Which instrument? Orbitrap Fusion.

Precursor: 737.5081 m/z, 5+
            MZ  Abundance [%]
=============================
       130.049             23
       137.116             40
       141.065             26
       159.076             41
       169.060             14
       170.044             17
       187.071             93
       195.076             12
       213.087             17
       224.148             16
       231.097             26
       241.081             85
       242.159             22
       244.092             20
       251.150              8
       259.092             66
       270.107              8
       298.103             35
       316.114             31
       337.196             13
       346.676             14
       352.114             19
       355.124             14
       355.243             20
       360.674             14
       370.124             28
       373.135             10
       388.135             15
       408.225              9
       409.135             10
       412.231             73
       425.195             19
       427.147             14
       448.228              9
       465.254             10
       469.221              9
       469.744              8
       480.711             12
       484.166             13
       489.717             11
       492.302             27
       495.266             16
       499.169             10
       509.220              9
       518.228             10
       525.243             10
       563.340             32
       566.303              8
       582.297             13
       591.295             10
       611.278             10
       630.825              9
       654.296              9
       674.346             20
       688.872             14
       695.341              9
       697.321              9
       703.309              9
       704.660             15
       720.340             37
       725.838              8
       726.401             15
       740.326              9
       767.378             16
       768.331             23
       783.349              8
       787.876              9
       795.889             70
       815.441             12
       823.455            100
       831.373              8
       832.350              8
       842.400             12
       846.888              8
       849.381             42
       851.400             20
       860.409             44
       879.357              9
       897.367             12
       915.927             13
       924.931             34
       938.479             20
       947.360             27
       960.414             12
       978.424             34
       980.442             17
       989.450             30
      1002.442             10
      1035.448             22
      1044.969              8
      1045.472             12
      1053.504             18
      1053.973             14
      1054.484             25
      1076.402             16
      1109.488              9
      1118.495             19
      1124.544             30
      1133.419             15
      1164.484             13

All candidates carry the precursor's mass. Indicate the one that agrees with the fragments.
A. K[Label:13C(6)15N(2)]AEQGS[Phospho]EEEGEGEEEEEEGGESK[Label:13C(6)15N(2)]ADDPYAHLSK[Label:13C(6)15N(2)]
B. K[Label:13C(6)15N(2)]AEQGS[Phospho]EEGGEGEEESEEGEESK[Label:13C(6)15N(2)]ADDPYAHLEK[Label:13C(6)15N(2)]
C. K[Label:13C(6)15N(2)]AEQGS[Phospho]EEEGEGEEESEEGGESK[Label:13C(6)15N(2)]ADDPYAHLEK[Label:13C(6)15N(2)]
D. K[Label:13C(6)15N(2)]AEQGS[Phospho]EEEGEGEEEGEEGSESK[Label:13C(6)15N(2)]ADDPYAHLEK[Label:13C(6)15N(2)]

A; K[Label:13C(6)15N(2)]AEQGS[Phospho]EEEGEGEEEEEEGGESK[Label:13C(6)15N(2)]ADDPYAHLSK[Label:13C(6)15N(2)].

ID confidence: confident, 99%
Labelled peaks:
242.159	y2
355.243	y3
492.302	y4
563.340	y5
726.401	y6
823.455	y7
412.231	y7++
938.479	y8
469.744	y8++
1053.504	y9
1124.544	y10
630.825	y11++
674.346	y12++
767.378	y14++
795.889	y15++
860.409	y16++
924.931	y17++
989.450	y18++
1053.973	y19++
1118.495	y20++
337.196	b3
465.254	b4
947.360	b8
1076.402	b9
1133.419	b10
137.116	y1-H2O
224.148	y2-H2O
851.400	y16-H2O++
915.927	y17-H2O++
980.442	y18-H2O++
1044.969	y19-H2O++
1109.488	y20-H2O++
448.228	b4-NH3
591.295	b6-H3PO4
720.340	b7-H3PO4
360.674	b7-H3PO4++
849.381	b8-H3PO4
425.195	b8-H3PO4++
978.424	b9-H3PO4
489.717	b9-H3PO4++
1035.448	b10-H3PO4
518.228	b10-H3PO4++
1164.484	b11-H3PO4
159.076	internal-EG-CO
169.060	internal-EG-H2O
187.071	internal-EG
213.087	internal-DP
231.097	internal-EE-CO
241.081	internal-EE-H2O
244.092	internal-GEG
251.150	internal-HL
259.092	internal-EE
298.103	internal-EEG-H2O
316.114	internal-EEG
370.124	internal-EEE-H2O
373.135	internal-EGEG
388.135	internal-EEE
469.221	internal-PYAH
582.297	internal-PYAHL
1045.472	y19-H2O++ isotope
1054.484	y19++ isotope